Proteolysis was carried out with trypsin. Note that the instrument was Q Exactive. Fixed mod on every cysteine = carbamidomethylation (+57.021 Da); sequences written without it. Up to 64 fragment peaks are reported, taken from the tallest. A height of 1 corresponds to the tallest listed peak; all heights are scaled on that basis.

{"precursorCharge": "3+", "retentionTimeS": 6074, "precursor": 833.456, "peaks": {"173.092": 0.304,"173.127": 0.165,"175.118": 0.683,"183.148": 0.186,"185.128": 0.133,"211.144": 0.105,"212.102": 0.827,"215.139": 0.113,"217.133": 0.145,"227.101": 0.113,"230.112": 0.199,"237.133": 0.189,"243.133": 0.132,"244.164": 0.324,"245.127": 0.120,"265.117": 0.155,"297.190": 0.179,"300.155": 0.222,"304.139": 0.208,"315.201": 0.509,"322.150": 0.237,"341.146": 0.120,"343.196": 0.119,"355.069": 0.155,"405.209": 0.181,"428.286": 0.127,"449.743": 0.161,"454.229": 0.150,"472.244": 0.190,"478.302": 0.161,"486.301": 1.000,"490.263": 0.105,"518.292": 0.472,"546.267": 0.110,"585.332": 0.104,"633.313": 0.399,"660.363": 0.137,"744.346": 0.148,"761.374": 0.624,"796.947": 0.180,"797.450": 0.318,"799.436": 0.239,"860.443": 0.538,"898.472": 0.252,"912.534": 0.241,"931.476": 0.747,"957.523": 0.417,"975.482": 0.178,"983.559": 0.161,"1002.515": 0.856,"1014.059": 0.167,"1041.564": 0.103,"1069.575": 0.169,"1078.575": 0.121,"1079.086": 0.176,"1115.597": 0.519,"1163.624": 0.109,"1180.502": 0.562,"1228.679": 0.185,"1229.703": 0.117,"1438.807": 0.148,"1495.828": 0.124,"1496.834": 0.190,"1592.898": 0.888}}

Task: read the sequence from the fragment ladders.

The precursor ion (m/z 833.456, charge 3+) has a neutral mass of 2497.346 Da.

y-ion series, C-terminus onward, starting at 19.018 (water plus a proton):
y1 175.118: +156.100 = R
y3 405.209: +230.091 = maybe E + T, or M + V; order not shown
y4 518.292: +113.083 = L/I
y5 633.313: +115.021 = D
y6 761.374: +128.061 = Q
y7 860.443: +99.069 = V
y8 931.476: +71.033 = A
y9 1002.515: +71.039 = A
y10 1115.597: +113.082 = L/I
y11 1228.679: +113.082 = L/I
y13 1438.807: +210.128 = maybe L/I + P; order not shown
y14 1495.828: +57.021 = G
y15 1592.898: +97.070 = P
Last y ion to MH+: 905.46 = unidentified residues

For the b series, read from the N-terminus and start from a proton (1.007):
b2 173.092: +172.085 = maybe A + T; order not shown
b3 230.112: +57.020 = G
b4 343.196: +113.084 = L/I
b5 472.244: +129.048 = E
b6 585.332: +113.088 = L/I

Between the cleavages of b 585.332 and y 1592.898, by the precursor mass: 321.13 = unidentified residues

The steps fix [gap 172.085]GLEL[gap 321.13]PG[gap 210.128]LLAAVQDL[gap 230.091]R, where a mass stands for residues that they leave open. L stands for leucine or isoleucine, which have the same mass.

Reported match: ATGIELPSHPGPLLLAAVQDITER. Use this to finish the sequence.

Gap 172.085 -> AT (172.085)
Gap 321.13 -> PSH (321.144)
Gap 210.128 -> PL (210.137)
Gap 230.091 -> TE (230.090)
Peptide mass: 2497.354 Da (calculated).

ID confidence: confident
Marked peaks: 173.092 b2, 175.118 y1, 183.148 internal LP-CO, 185.128 internal LA, 211.144 internal LP, 212.102 b3-H2O, 215.139 internal IT, 230.112 b3, 243.133 internal IE, 300.155 internal GIE, 304.139 internal PSH-H2O, 315.201 a4, 322.150 internal PSH, 343.196 b4, 405.209 y3, 454.229 b5-H2O, 472.244 b5, 478.302 internal PGPLL, 518.292 y4, 585.332 b6, 633.313 y5, 744.346 y6-NH3, 761.374 y6, 796.947 y15^2, 797.450 y15^2 iso1, 860.443 y7, 931.476 y8, 957.523 y18^2, 1002.515 y9, 1014.059 y19^2, 1069.575 y20-H2O^2, 1078.575 y20^2, 1079.086 y20^2 iso1, 1115.597 y10, 1163.624 y22^2, 1228.679 y11, 1438.807 y13, 1495.828 y14, 1496.834 b15, 1592.898 y15